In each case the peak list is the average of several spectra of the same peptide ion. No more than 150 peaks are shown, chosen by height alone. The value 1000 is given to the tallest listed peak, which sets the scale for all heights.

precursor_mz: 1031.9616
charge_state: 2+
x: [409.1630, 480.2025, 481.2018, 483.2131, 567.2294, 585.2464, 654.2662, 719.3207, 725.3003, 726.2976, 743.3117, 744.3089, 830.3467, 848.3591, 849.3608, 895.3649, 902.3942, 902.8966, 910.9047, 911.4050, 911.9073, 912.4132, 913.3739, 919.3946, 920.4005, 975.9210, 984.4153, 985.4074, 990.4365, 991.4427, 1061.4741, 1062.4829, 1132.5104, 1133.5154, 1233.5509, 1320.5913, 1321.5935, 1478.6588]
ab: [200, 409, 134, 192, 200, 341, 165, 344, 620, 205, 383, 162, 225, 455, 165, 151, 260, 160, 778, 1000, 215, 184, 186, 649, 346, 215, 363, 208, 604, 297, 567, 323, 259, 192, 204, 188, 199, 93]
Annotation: y6 = 719.3207; y7 +E = 848.3591; y8 +A = 919.3946; y9 +A = 990.4365; y10 +A = 1061.4741; y11 +A = 1132.5104; y12 +T = 1233.5509; y13 +S = 1320.5913; y15 +SA = 1478.6588; y19²⁺ = 910.9047; b6 = 585.2464; b8 +SA = 743.3117; b9 +S = 830.3467; b4-H2O = 409.1630; b5-H2O = 480.2025; b6-H2O = 567.2294; b7-H2O = 654.2662; b8-H2O = 725.3003; b10-H2O = 913.3739; b11-H2O = 984.4153; b5-H2O+i = 481.2018; b8-H2O+i = 726.2976; b8+i = 744.3089; y7+i = 849.3608; y19²⁺+i = 911.4050; y19²⁺+2i = 911.9073; y19²⁺+3i = 912.4132; y8+i = 920.4005; b11-H2O+i = 985.4074; y9+i = 991.4427; y10+i = 1062.4829; y11+i = 1133.5154; y13+i = 1321.5935
Match: [Acetyl]-AEPSASSASTAAAAEQTDAER
Chance of being right: 99%
Modified residues: acetylation on the N-terminus
Elemental formula: C81H131N25O38
Calculated mass: 2061.9087 Da

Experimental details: The sample is from Zea mays. Note that fragmentation was by CID.